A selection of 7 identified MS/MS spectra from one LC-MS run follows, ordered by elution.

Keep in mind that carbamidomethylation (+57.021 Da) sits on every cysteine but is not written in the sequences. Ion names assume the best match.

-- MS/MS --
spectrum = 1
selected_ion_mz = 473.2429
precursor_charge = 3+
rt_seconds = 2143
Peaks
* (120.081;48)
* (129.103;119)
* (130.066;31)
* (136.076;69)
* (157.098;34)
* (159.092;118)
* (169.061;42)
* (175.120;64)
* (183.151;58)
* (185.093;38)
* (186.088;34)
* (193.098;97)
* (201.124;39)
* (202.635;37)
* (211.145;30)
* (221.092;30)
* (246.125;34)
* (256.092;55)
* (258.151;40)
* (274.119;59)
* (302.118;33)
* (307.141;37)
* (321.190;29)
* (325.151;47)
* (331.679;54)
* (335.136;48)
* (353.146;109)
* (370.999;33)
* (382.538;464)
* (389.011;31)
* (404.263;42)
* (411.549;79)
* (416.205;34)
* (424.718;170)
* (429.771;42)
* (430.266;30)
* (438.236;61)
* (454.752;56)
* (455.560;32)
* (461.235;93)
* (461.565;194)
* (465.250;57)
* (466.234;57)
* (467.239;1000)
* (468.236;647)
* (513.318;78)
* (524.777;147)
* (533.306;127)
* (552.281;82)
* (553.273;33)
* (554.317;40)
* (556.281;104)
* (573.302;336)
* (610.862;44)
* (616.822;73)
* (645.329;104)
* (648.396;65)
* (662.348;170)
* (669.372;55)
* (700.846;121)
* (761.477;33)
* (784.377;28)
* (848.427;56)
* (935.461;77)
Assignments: 175.120 is y1+, 404.263 is y3+, 202.635 is y3++, 533.306 is y4+, 662.348 is y5+, 331.679 is y5++, 848.427 is y6+, 424.718 is y6++, 935.461 is y7+, 468.236 is y7++, 524.777 is y8++, 573.302 is y9++, 382.538 is y9+++, 616.822 is y10++, 411.549 is y10+++, 645.329 is y11++, 186.088 is b2+, 258.151 is y4-H2O++, 416.205 is y6-NH3++, 169.061 is b2-NH3+, 256.092 is b3-NH3+, 353.146 is b4-NH3+, 465.250 is b5-H2O+, 466.234 is b5-NH3+, 552.281 is b6-H2O+, 467.239 is prec-H2O+++, 157.098 is internal-SP-CO, 183.151 is internal-PL-CO, 185.093 is internal-SP, 201.124 is internal-LS, 211.145 is internal-PL, 246.125 is internal-SW-CO, 274.119 is internal-SW, 159.092 is imm W
Likeliest peptide: QGSPLSWEETKR
Chance of being right: 99%
Error: +5.0 ppm; Neutral mass: 1416.707 Da

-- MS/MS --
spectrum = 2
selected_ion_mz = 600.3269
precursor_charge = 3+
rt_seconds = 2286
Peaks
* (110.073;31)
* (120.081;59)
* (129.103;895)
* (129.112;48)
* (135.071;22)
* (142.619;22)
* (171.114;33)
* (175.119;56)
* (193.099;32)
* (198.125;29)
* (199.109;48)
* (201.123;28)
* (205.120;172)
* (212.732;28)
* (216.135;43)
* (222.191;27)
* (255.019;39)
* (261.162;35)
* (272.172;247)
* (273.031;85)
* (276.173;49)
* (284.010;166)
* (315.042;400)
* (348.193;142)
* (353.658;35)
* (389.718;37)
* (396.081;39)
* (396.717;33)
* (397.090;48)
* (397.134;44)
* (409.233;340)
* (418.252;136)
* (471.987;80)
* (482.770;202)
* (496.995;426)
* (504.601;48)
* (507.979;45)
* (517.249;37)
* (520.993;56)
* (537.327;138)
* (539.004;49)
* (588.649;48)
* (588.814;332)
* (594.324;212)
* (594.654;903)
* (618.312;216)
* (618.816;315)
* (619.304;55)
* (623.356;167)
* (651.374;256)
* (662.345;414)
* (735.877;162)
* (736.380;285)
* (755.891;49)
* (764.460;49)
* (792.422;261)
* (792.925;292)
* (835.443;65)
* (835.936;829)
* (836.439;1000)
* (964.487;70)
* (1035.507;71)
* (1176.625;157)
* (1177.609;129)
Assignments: 175.119 is y1+, 272.172 is y2+, 409.233 is y3+, 205.120 is y3++, 537.327 is y4+, 651.374 is y5+, 764.460 is y6+, 418.252 is y7++, 482.770 is y8++, 1176.625 is y10+, 588.814 is y10++, 662.345 is y11++, 735.877 is y12++, 792.422 is y13++, 835.936 is y14++, 216.135 is b2+, 623.356 is b5+, 835.443 is b7+, 964.487 is b8+, 1035.507 is b9+, 198.125 is b2-H2O+, 199.109 is b2-NH3+, 755.891 is b13-NH3++, 594.324 is prec-H2O+++, 594.654 is prec-NH3+++, 201.123 is internal-SL, 261.162 is internal-LF, 348.193 is internal-SLF, 110.073 is imm H, 120.081 is imm F, 736.380 is y12++ isotope, 792.925 is y13++ isotope, 836.439 is y14++ isotope
Likeliest peptide: KSLFFPDEAINKHPR
Chance of being right: 99%
Error: +3.5 ppm; Neutral mass: 1797.959 Da

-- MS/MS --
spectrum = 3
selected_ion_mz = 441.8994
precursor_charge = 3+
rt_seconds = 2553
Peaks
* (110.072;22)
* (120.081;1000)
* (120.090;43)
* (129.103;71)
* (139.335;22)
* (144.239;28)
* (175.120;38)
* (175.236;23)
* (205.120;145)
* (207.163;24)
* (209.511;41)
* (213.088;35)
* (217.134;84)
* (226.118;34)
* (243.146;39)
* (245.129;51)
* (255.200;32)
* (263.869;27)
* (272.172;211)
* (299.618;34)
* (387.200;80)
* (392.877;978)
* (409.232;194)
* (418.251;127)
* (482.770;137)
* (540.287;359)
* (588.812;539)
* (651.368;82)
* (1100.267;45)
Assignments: 175.120 is y1+, 272.172 is y2+, 409.232 is y3+, 205.120 is y3++, 651.368 is y5+, 418.251 is y7++, 482.770 is y8++, 540.287 is y9++, 588.812 is y10++, 392.877 is y10+++, 245.129 is b2+, 217.134 is a2+, 213.088 is internal-PD, 243.146 is internal-NK, 110.072 is imm H, 120.081 is imm F
Likeliest peptide: FPDEAINKHPR
Chance of being right: 99%
Error: +2.4 ppm; Neutral mass: 1322.676 Da

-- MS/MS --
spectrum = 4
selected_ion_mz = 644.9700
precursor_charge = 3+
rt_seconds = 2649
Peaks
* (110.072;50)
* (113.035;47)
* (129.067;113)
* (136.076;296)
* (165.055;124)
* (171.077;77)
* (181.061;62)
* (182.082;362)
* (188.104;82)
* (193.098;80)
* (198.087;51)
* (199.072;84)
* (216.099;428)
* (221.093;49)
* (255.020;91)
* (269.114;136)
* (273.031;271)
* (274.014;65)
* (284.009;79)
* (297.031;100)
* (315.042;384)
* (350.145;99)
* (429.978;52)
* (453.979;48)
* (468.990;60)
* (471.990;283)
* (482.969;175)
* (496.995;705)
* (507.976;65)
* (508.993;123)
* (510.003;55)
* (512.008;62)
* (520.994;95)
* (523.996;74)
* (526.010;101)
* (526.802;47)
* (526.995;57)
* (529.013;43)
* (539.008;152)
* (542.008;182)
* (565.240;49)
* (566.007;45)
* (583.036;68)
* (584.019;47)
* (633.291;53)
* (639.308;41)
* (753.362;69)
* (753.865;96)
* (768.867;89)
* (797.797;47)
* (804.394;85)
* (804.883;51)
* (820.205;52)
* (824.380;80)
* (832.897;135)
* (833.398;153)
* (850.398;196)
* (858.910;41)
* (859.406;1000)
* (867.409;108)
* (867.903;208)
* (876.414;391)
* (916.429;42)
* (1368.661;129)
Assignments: 182.082 is y1+, 269.114 is y2+, 1368.661 is y11+, 753.362 is y12++, 859.406 is y14++, 916.429 is y15++, 216.099 is b2+, 565.240 is b5+, 876.414 is b8+, 804.394 is b13++, 832.897 is b14++, 850.398 is y14-H2O++, 198.087 is b2-H2O+, 199.072 is b2-NH3+, 824.380 is b14-NH3++, 867.409 is b15-H2O++, 867.903 is b15-NH3++, 188.104 is a2+, 193.098 is internal-YG-CO, 221.093 is internal-YG, 350.145 is internal-PN[Deamidated]H, 110.072 is imm H, 136.076 is imm Y, 753.865 is y12++ isotope, 833.398 is b14++ isotope
Likeliest peptide: TNPN[Deamidated]HPTLWRPEYGSY
Chance of being right: 99%
Error: +4.1 ppm; Neutral mass: 1931.888 Da

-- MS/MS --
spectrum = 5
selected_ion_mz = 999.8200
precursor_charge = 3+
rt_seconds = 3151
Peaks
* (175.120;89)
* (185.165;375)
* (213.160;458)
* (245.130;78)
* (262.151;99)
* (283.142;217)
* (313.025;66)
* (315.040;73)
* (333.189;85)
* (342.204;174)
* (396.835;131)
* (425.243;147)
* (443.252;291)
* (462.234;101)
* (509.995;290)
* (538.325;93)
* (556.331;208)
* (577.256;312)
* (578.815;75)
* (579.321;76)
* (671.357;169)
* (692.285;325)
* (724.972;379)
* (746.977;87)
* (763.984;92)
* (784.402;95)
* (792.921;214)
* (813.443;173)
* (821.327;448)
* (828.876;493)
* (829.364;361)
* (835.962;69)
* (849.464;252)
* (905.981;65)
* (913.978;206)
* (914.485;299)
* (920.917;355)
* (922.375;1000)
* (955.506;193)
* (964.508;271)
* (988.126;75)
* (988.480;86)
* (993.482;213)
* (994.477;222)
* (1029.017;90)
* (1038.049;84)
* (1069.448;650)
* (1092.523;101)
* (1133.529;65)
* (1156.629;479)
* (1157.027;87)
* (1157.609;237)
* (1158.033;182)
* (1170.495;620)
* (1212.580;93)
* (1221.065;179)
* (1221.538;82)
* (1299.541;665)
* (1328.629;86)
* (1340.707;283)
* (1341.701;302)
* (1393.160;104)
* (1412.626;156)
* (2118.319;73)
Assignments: 175.120 is y1+, 262.151 is y2+, 333.189 is y3+, 462.234 is y4+, 577.256 is y5+, 692.285 is y6+, 821.327 is y7+, 922.375 is y8+, 1069.448 is y9+, 1170.495 is y10+, 1299.541 is y11+, 1412.626 is y12+, 828.876 is y14++, 920.917 is y16++, 1092.523 is y19++, 579.321 is b10++, 1341.701 is b12+, 671.357 is b12++, 914.485 is b16++, 905.981 is b16-NH3++, 245.130 is internal-PF
Likeliest peptide: NVPIFKDKNTPSPFIETFTEDDEASR
Chance of being right: 99%
Error: -0.7 ppm; Neutral mass: 2996.438 Da

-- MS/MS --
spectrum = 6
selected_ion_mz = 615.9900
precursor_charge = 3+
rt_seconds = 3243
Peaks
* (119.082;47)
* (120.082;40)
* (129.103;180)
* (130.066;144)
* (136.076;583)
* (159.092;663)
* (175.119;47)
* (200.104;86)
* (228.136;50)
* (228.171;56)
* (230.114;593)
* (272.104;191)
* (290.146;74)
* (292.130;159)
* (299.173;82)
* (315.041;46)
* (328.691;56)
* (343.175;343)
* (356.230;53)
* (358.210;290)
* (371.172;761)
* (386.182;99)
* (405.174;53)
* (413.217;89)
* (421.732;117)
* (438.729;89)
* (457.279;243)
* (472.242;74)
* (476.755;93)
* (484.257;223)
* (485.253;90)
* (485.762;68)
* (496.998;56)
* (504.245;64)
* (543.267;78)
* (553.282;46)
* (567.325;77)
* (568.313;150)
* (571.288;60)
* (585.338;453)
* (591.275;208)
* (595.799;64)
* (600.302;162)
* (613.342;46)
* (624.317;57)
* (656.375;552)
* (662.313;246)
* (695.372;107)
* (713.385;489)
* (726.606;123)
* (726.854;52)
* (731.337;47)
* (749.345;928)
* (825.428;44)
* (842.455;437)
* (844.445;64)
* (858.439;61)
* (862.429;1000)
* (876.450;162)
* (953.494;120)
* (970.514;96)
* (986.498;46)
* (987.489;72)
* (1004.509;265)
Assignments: 358.210 is y3+, 457.279 is y4+, 585.338 is y5+, 656.375 is y6+, 328.691 is y6++, 842.455 is y7+, 421.732 is y7++, 970.514 is y8+, 485.762 is y8++, 230.114 is b2+, 472.242 is b4+, 600.302 is b5+, 713.385 is b6+, 876.450 is b7+, 1004.509 is b8+, 568.313 is y5-NH3+, 825.428 is y7-NH3+, 413.217 is y7-NH3++, 953.494 is y8-NH3+, 695.372 is b6-H2O+, 858.439 is b7-H2O+, 986.498 is b8-H2O+, 987.489 is b8-NH3+, 200.104 is internal-AQ, 228.136 is internal-QV, 228.171 is internal-VK, 292.130 is internal-YQ, 299.173 is internal-AQV, 356.230 is internal-QVK, 386.182 is internal-QWA, 485.253 is internal-WAQV, 136.076 is imm Y, 159.092 is imm W
Likeliest peptide: TQLEQLYQWAQVKPN
Chance of being right: 99%
Error: +3.3 ppm; Neutral mass: 1844.948 Da

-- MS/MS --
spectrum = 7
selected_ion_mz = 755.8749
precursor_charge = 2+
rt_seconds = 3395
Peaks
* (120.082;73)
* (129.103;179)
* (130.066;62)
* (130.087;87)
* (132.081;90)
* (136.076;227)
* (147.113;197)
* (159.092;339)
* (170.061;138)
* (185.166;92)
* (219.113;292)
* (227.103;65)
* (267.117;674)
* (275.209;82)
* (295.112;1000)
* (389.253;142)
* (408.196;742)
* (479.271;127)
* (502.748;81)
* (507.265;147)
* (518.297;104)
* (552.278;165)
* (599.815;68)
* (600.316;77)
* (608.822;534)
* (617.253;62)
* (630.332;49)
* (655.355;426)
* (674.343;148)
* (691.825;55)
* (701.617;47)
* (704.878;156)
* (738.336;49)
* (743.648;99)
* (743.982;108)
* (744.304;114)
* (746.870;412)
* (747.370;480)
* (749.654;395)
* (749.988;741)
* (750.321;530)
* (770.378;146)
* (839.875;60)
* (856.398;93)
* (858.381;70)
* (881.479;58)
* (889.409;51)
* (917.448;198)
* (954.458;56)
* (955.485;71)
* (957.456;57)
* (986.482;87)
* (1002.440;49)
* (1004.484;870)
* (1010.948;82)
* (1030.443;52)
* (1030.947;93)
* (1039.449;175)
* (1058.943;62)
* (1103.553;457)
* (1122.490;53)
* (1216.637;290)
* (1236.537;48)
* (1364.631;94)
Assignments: 147.113 is y1+, 275.209 is y2+, 389.253 is y3+, 518.297 is y4+, 655.355 is y5+, 770.378 is y6+, 917.448 is y7+, 1004.484 is y8+, 502.748 is y8++, 1103.553 is y9+, 552.278 is y9++, 1216.637 is y10+, 608.822 is y10++, 674.343 is y11++, 295.112 is b2+, 408.196 is b3+, 507.265 is b4+, 856.398 is b7+, 1122.490 is b9+, 1236.537 is b10+, 1364.631 is b11+, 129.103 is y1-H2O+, 130.087 is y1-NH3+, 986.482 is y8-H2O+, 599.815 is y10-H2O++, 267.117 is a2+, 479.271 is a4+, 746.870 is prec-H2O++, 747.370 is prec-NH3++, 120.082 is imm F, 136.076 is imm Y, 600.316 is y10-H2O++ isotope
Likeliest peptide: YMLVSFDHENKK
Chance of being right: 99%
Error: +4.4 ppm; Neutral mass: 1509.735 Da

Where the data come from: The sample comes from Homo sapiens. Fragmentation method: HCD.